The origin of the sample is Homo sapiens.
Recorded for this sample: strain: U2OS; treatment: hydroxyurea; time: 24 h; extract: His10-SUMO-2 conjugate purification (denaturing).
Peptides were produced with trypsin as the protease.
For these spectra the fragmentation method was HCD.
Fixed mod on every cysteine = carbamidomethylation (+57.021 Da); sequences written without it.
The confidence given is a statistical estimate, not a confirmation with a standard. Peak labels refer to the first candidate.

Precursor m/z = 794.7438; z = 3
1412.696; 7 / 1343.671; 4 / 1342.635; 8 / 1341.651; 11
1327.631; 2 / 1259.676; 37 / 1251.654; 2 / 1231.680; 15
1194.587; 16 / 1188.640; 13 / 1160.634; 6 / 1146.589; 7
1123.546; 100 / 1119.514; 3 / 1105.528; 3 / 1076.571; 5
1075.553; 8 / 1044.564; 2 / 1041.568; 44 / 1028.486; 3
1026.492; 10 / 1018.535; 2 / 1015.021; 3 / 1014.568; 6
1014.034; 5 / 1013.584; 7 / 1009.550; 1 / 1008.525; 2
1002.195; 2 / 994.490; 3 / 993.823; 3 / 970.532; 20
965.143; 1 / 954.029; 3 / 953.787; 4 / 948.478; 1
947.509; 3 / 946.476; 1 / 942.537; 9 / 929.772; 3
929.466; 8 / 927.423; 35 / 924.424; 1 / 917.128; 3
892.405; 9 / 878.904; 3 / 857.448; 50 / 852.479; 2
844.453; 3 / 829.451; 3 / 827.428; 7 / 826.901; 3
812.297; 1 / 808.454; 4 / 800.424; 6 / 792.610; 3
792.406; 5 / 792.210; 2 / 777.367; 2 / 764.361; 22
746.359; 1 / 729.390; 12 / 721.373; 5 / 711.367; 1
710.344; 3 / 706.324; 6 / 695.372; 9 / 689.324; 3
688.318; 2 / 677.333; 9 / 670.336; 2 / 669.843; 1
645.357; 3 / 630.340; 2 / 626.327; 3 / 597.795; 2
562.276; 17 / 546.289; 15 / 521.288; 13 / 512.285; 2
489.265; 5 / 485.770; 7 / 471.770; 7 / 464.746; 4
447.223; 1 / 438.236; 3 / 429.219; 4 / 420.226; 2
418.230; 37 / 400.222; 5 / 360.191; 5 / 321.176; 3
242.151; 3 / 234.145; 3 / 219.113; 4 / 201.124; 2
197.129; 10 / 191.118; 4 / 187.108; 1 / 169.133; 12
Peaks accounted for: 234.15 is y2 +SK, 321.18 is y3 +S, 418.23 is y4 +P, 489.27 is y5 +A, 546.29 is y6 +G, 677.33 is y7 +M, 764.36 is y8 +S, 927.42 is y9 +Y, 1026.49 is y10 +V, 1123.55 is y11 +P, 562.28 is y11^2+, 1194.59 is y12 +A, 597.80 is y12^2+, 1341.65 is y13 +F, 1412.70 is y14 +A, 729.39 is b7, 800.42 is b8 +A, 857.45 is b9 +G, 970.53 is b10 +I, 485.77 is b10^2+, 1041.57 is b11 +A, 521.29 is b11^2+, 1188.64 is b12 +F, 1259.68 is b13 +A, 630.34 is b13^2+, 400.22 is y4-H2O, 1105.53 is y11-H2O, 420.23 is b9-H2O^2+, 512.29 is b11-H2O^2+, 829.45 is a9, 942.54 is a10, 1231.68 is a13, 169.13 is int(PV-CO), 191.12 is int(AF-CO), 197.13 is int(PV), 219.11 is int(AF), 242.15 is int(AGI), 360.19 is int(PVY), 447.22 is int(PVYS)
Best candidate: LRVGSTDAGIAFAPVYSMGAPSSK
How sure: 0.99
Formula: C105H168N28O33S; Precursor error: +1.9 ppm; Protein match: Probable JmjC domain-containing histone demethylation protein 2C (JMJD1C, Q15652); Residues the ladder does not order: L1-D7, S23-K24